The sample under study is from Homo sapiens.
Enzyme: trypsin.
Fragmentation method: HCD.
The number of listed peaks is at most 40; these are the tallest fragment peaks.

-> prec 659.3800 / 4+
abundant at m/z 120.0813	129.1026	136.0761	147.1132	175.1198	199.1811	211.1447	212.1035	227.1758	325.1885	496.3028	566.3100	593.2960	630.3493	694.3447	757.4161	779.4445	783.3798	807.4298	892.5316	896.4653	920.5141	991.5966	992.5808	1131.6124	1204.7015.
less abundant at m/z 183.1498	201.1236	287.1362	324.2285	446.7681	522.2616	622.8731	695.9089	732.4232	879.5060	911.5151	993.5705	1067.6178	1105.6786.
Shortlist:
1. KHTILADIVISAAGIPNLITADM(ox)IK (probable, 90%)
Molecular formula: C118H204N30O35S
Calculated mass: 2633.4826 Da
Bond coverage: 11 of 24
Source protein: Bifunctional methylenetetrahydrofolate dehydrogenase/cyclohydrolase, mitochondrial (MTHFD2, P13995)
Taxon: Homo sapiens
Residues the ladder does not order: K1-D7, I10-G14, P16-N17, D22-I24
Fragment ions: 694.34 [y6], 212.10 [int(PN)], 991.60 [b9], 1131.61 [y10], 630.35 [y6-CH4SO], 807.43 [y7], 566.31 [y10²⁺], 325.19 [int(IPN)], 892.53 [b8], 211.14 [int(IP)], 129.10 [y1-H2O], 593.30 [y5], 199.18 [int(IL-CO)], 227.18 [int(IL)], 779.44 [b7], 496.30 [b9²⁺], 920.51 [y8], 147.11 [y1], 1067.62 [y10-CH4SO], 695.91 [b14²⁺], 183.15 [int(IP-CO)], 287.14 [int(SAAG)], 622.87 [b12-H2O²⁺], 522.26 [y4], 201.12 [int(IS)], 446.77 [b8²⁺]